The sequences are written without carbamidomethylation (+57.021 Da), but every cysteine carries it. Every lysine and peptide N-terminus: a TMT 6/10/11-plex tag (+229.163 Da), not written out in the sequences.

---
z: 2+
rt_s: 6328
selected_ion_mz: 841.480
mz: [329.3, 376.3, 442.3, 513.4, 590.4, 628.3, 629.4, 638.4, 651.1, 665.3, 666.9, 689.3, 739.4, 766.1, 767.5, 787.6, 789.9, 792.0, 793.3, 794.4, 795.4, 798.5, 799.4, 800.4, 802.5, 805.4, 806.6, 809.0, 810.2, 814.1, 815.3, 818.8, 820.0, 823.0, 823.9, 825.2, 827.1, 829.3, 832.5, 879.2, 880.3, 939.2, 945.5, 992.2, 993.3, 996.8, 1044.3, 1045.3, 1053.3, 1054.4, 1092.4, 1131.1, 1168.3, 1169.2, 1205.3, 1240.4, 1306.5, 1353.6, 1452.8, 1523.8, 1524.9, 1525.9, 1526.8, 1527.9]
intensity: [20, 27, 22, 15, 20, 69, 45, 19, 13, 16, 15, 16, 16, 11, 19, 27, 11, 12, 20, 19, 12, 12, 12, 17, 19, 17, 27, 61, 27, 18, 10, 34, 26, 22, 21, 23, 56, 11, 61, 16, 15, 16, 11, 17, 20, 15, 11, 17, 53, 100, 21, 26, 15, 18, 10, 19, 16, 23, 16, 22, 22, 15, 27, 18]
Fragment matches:
- 376.3: y1
- 590.4: y3
- 689.3: y4
- 818.8: y5
- 1353.6: y10
- 329.3: b1
- 993.3: b7
- 1092.4: b8
- 1306.5: b10
- 832.5: parent-H2O²⁺
Best candidate: VTASM[Oxidation]EEVLTK [high, 90%]
PTMs: oxidation on M5 | Formula: C67[13C]8H130N14[15N]2O24S | Backbone bonds with an ion: 5 of 10 | From protein: Spermatogenesis-associated protein 1 (SPATA1, Q5VX52) | Residues: 352-362 | Species: Homo sapiens | Order taken from the database: T2-E6, L9-T10

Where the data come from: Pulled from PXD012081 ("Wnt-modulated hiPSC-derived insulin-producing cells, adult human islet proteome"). Origin (species): Homo sapiens. Conditions of this sample: run type: fraction series; material: hiPSC-derived pancreatic endocrine cells and adult pancreatic islets (mixed in TMT pool); extract: basic pH reversed-phase peptide fraction. Cleaved with trypsin. Instrument = Orbitrap Fusion; fragmentation = CID. MS2 resolution: low (0.5 m/z tolerance).